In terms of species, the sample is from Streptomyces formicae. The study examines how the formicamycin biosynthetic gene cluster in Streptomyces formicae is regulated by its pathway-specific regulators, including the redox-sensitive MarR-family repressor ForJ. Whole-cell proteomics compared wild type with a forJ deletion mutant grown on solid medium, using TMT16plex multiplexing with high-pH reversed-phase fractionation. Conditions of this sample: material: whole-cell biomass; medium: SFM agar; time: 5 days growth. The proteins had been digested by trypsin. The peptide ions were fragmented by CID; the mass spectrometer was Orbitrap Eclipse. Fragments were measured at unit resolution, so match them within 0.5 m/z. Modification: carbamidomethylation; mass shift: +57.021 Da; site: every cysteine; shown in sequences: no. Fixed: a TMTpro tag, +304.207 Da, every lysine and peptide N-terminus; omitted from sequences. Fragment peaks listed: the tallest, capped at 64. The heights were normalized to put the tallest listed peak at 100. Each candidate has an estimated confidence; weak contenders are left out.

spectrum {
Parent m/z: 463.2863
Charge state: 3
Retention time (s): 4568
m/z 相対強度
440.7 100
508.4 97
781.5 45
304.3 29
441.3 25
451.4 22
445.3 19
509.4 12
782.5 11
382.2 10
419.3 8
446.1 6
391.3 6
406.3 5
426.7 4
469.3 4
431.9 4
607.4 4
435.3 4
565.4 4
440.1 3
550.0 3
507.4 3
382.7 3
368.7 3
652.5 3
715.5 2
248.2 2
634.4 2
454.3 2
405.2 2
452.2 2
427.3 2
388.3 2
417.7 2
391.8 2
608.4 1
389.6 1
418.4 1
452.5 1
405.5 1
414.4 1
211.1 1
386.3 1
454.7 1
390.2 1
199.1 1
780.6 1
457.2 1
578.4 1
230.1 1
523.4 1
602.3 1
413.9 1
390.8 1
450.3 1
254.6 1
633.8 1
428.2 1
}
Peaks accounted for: 304.3 -> y3²⁺ | 368.7 -> y4²⁺ | 382.2 -> b4-H2O²⁺ | 391.3 -> b4²⁺ | 431.9 -> b5-H2O²⁺ | 440.7 -> b5²⁺ | 451.4 -> y1 | 508.4 -> y2 | 509.4 -> y2 iso1 | 565.4 -> b2 | 607.4 -> y3 | 608.4 -> y3 iso1 | 634.4 -> b3-H2O | 652.5 -> b3 | 781.5 -> b4 | 782.5 -> b4 iso1
Leading candidate: FLSEVGK
How sure: 0.99
Explained intensity: 72%
Bond coverage: 5 of 6
Measured neutral mass: 1386.837 Da